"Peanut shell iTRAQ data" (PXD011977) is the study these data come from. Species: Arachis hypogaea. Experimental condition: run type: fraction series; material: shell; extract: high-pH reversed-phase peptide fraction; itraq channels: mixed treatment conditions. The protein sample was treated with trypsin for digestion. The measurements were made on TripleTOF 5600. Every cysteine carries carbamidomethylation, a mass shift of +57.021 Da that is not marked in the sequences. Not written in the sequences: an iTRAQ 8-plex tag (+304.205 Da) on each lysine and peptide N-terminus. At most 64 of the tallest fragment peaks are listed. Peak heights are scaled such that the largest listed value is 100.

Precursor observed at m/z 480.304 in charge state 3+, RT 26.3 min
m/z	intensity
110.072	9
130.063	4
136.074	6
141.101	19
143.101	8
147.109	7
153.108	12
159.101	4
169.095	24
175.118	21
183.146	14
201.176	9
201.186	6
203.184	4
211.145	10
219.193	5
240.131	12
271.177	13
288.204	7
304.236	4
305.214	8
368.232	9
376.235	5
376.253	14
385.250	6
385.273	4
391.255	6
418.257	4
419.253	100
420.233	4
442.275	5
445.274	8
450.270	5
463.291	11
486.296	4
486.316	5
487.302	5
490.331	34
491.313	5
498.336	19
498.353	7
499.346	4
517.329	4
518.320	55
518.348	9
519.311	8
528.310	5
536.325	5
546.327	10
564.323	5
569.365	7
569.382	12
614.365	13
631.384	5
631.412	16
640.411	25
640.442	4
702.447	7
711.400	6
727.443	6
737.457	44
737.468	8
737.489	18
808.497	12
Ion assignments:
* 175.118 = y1 +R
* 288.204 = y2 +L
* 498.336 = y4 +PI
* 569.382 = y5 +A
* 640.411 = y6 +A
* 737.468 = y7 +P
* 808.497 = y8 +A
* 419.253 = b1 +N
* 518.320 = b2 +V
* 631.412 = b3 +L
* 702.447 = b4 +A
* 271.177 = y2-NH3
* 391.255 = a1
* 490.331 = a2
* 141.101 = internal-AP-CO
* 169.095 = internal-AP
* 211.145 = internal-PI
* 240.131 = internal-APA
* 450.270 = internal-PAAPI
* 305.214 = whole tag
First choice: NVLAPAAPILR [confident]
Mods: only the fixed ones
Matched intensity: 55%
Source protein: Sulfite reductase [ferredoxin], chloroplastic (Ahy_B03g067018, A0A445A5G2)
Measured neutral mass: 1437.890 Da
Order not shown by the fragments: P8-I9